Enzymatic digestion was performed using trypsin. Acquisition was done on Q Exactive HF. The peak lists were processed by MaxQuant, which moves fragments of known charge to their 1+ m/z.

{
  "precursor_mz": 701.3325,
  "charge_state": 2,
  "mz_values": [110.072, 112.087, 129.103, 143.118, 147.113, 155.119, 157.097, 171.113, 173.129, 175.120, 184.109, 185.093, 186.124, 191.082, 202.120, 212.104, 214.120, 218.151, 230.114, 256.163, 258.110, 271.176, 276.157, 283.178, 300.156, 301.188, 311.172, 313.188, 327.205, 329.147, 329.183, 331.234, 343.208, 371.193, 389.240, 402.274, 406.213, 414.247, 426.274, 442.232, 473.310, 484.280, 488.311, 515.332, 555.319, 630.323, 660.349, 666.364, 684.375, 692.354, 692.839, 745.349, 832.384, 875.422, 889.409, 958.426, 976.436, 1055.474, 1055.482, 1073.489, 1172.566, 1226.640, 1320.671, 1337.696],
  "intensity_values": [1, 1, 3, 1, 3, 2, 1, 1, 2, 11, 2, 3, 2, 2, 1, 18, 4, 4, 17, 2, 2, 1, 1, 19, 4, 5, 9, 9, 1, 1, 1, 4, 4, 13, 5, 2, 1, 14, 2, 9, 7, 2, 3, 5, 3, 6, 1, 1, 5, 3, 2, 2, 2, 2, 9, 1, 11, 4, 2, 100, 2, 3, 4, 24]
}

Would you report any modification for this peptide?
No, there is none to report.

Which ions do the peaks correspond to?
175.120 -> y1 +R; 343.208 -> y3 +PA; 414.247 -> y4 +A; 630.323 -> y6 +TD; 745.349 -> y7 +D; 832.384 -> y8 +S; 889.409 -> y9 +G; 976.436 -> y10 +S; 1073.489 -> y11 +P; 1172.566 -> y12 +V; 230.114 -> b3 +AGT; 329.183 -> b4 +V; 958.426 -> y10-H2O; 1055.474 -> y11-H2O; 212.104 -> b3-H2O; 311.172 -> b4-H2O; 202.120 -> a3; 301.188 -> a4; 157.097 -> internal PS-CO; 185.093 -> internal PS; 329.147 -> internal PSGS; 112.087 -> immonium R-NH3

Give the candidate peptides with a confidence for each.
AGTVPSGSDTDAPAR [0.99]

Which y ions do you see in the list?
y1, y3, y4, y6, y7, y8, y9, y10, y11 and y12.

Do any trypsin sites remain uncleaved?
There are none.

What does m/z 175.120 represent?
m/z 175.120 is due to y1, that is, the last residue (R), charge 1+.

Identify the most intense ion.
m/z: 1073.489 | Ion: y11 | Description: the last 11 residues (PSGSDTDAPAR), charge 1+